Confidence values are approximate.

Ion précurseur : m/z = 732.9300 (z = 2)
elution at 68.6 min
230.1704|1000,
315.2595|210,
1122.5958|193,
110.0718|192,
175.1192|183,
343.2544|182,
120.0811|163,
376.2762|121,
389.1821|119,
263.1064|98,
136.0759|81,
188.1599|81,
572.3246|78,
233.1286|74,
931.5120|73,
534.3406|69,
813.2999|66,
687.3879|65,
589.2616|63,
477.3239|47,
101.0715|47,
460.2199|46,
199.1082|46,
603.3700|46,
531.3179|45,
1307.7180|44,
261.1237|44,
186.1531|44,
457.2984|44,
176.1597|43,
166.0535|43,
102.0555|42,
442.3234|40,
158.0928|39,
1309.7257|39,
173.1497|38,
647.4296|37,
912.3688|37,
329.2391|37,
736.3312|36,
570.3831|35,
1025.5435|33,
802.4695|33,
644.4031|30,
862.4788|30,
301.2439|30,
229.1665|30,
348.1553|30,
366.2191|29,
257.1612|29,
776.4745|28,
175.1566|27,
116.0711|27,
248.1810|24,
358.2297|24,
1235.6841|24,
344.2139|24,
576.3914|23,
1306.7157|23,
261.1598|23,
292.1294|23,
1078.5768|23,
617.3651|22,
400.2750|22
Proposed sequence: (tmt)-LPYQAEFLVR
How sure: very high, 99%
Modified residues: a TMT 6/10/11-plex tag on the N-terminus
Molecular formula: C67[13C]4H110N15[15N]O17
Calculated monoisotopic mass: 1463.8339 Da
Precursor mass error: +7.8 ppm
Share of listed intensity explained: 60%
Backbone bonds with an ion: 7 of 9
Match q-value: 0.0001
From protein: Alpha-sarcoglycan (Sgca, P82350)
Protein positions: 132-141
Precursor neutral mass: 1463.845 Da
Order not shown by the fragments: Q4-A5, L8-V9
Matched peaks: Imm-Q at 101.0715, Imm-E at 102.0555, Imm-F at 120.0811, Imm-Y at 136.0759, y1-NH3 at 158.0928, y1 at 175.1192, tag ion at 230.1704, y2-NH3 at 257.1612, a1 at 315.2595, b1 at 343.2544, internal AEF at 348.1553, internal PYQ at 389.1821, internal PYQA at 460.2199, y4 at 534.3406, internal PYQAE at 589.2616, b3 at 603.3700, internal PYQAEF at 736.3312, b5 at 802.4695, y7 at 862.4788, b6 at 931.5120, y8 at 1025.5435, b7 at 1078.5768, y9 at 1122.5958

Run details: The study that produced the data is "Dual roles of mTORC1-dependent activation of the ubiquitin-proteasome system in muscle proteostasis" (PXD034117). Organism: Mus musculus. Conditions of this sample: material: skeletal muscle. Proteolysis was carried out with trypsin. Instrument of acquisition: Q Exactive HF.